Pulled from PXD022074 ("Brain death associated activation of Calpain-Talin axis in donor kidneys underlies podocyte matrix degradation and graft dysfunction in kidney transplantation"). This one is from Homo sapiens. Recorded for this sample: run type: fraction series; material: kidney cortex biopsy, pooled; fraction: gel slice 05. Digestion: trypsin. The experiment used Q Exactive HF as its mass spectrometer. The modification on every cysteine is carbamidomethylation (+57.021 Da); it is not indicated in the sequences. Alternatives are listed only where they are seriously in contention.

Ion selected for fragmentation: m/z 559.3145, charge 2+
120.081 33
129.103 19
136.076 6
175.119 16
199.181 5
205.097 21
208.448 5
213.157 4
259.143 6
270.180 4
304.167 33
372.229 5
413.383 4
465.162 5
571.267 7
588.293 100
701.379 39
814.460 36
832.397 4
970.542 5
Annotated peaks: 120.08 imm(F), 175.12 y1, 205.10 b2, 270.18 internal GVL, 304.17 b3, 571.27 y5-NH3, 588.29 y5, 701.38 y6, 814.46 y7, 970.54 y9
Peptide candidates:
* FGVLLPNAMR: very strong, 99%
PTMs: none
Monoisotopic mass: 1116.6114 Da
Precursor mass error: +2.7 ppm
From protein: Unconventional myosin-VIIb (MYO7B, Q6PIF6)
Residues: 704-713
Observed mass: 1116.614 Da
Stretches of unproven order: P6-M9